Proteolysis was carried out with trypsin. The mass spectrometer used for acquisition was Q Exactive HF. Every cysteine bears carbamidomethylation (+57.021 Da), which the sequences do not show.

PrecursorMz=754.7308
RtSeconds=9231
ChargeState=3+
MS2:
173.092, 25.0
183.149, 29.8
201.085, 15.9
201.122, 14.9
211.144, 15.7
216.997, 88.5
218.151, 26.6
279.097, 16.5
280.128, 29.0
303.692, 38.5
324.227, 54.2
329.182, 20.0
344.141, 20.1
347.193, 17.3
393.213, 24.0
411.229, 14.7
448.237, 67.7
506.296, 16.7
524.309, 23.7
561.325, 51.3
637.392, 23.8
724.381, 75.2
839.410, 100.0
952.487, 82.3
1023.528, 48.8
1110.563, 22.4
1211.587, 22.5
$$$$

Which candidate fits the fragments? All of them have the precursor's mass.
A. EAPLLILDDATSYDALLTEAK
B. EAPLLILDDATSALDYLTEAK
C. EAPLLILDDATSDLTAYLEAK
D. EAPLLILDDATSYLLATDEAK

Best fit: B
Compare the matched b and y ions: 10 for A, 13 for B, 8 for C and 8 for D.

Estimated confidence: high
Ions assigned:
- 173.092: a2+
- 183.149: PL-CO internal
- 201.085: b2+
- 201.122: y2-NH3+
- 211.144: PL internal
- 218.151: y2+
- 279.097: DY internal
- 280.128: b3-H2O+
- 324.227: PLL internal
- 329.182: y3-H2O+
- 344.141: LDD internal
- 347.193: y3+
- 393.213: b4-H2O+
- 411.229: b4+
- 448.237: y4+
- 506.296: b5-H2O+
- 524.309: b5+
- 561.325: y5+
- 637.392: b6+
- 724.381: y6+
- 839.410: y7+
- 952.487: y8+
- 1023.528: y9+
- 1110.563: y10+